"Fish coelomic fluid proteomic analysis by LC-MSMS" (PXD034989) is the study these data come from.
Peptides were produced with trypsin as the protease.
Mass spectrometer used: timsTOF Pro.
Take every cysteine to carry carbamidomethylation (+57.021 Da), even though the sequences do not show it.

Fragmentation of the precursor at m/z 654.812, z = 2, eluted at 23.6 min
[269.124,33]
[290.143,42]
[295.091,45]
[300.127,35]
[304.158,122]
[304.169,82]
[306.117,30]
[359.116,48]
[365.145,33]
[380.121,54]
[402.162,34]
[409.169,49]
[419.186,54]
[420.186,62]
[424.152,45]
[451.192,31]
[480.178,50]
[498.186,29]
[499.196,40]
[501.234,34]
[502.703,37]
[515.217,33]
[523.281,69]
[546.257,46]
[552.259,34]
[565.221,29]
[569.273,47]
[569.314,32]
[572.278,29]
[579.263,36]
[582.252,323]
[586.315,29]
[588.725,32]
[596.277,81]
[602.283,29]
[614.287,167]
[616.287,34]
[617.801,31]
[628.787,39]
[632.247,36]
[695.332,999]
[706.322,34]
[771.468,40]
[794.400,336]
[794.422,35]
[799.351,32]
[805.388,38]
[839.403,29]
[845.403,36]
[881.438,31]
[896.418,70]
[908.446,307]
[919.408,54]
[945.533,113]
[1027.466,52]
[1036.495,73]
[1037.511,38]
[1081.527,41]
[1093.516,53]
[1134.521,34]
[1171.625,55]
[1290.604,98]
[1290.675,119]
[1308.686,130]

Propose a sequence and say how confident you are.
{"TGGGQNVLYDER": "99%"}

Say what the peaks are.
int. GQN 300.127
y2 304.158
y3-NH3 402.162
y3 419.186
b6-NH3 498.186
b6 515.217
y4-NH3 565.221
y4 582.252
b7-H2O 596.277
b7 614.287
y5 695.332
y6 794.400
y7 908.446
y8 1036.495
y9 1093.516
b11 1134.521